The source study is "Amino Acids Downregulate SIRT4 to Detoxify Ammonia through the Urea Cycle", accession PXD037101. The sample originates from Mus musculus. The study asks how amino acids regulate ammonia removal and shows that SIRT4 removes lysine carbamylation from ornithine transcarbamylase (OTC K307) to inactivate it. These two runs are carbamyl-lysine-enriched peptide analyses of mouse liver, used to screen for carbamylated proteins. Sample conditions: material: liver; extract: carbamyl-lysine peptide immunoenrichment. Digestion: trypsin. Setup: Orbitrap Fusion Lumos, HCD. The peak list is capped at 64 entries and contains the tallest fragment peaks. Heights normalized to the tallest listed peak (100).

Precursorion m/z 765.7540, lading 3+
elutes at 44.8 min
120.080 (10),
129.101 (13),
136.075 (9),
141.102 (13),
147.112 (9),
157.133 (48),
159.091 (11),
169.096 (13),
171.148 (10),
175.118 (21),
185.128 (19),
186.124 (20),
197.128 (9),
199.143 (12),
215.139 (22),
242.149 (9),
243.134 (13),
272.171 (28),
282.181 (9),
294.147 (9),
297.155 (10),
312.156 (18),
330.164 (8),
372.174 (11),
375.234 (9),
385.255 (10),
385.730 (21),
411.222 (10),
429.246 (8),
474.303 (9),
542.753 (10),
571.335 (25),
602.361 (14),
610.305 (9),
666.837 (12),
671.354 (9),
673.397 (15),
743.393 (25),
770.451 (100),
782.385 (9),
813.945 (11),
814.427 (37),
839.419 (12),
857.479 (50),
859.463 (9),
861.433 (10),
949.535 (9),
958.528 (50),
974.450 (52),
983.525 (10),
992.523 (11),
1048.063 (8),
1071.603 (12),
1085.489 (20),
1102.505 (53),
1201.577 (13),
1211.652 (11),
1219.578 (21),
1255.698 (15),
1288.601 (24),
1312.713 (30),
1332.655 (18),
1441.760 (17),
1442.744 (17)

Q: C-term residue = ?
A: Arginine (R)

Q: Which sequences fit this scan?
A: AIQGWLK(cam)EGPSLTSPAQVLSR
Conf.: highly likely, 85%
Not ruled out: nothing close

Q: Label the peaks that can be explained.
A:
| m/z | ion |
|---|---|
| 175.118 | y1 |
| 375.234 | y3 |
| 474.303 | y4 |
| 602.361 | y5 |
| 673.397 | y6 |
| 770.451 | y7 |
| 385.730 | y7(2+) |
| 857.479 | y8 |
| 429.246 | y8(2+) |
| 958.528 | y9 |
| 1071.603 | y10 |
| 1255.698 | y12 |
| 1312.713 | y13 |
| 1441.760 | y14 |
| 813.945 | y15(2+) |
| 185.128 | b2 |
| 983.525 | b8 |
| 157.133 | a2 |
| 141.102 | int(PA-CO) |
| 169.096 | int(PA) |
| 197.128 | int(LT-H2O) |
| 215.139 | int(LT) |
| 242.149 | int(IQ) |
| 297.155 | int(PAQ) |
| 159.091 | Imm-W |